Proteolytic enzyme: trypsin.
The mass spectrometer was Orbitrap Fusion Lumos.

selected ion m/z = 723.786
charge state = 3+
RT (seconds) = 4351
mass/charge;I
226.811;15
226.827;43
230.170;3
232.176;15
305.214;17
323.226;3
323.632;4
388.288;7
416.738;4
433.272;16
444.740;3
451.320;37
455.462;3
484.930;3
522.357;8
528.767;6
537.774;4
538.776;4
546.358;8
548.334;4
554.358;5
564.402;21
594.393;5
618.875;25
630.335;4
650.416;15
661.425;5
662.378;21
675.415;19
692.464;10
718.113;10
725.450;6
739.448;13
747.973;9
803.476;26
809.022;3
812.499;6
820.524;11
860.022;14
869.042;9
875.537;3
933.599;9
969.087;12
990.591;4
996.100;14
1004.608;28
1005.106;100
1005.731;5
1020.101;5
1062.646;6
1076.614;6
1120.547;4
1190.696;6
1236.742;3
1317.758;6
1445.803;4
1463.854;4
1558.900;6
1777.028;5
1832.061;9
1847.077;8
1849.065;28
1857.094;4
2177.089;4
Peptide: [+304.2071]-QLEK[+304.2071]ELQQLK[+304.2071] - 0.99
Modified residues: a TMTpro tag on the N-terminus, a TMTpro tag on K4 and a TMTpro tag on K10; Bonds covered: 9 of 9; Observed mass: 2168.336 Da
Ions assigned: y1 at 451.320 | b8++ at 803.476 | b5++ at 618.875 | y2 at 564.402 | b6++ at 675.415 | intact tag at 305.214 | b1 at 433.272 | b9++ at 860.022 | b7++ at 739.448 | y4 at 820.524 | y3 at 692.464 | prec-NH3+++ at 718.113 | y9++ at 869.042 | y5 at 933.599 | y7++ at 747.973 | b2 at 546.358 | y6 at 1062.646 | y8++ at 812.499 | b4++ at 554.358 | b5 at 1236.742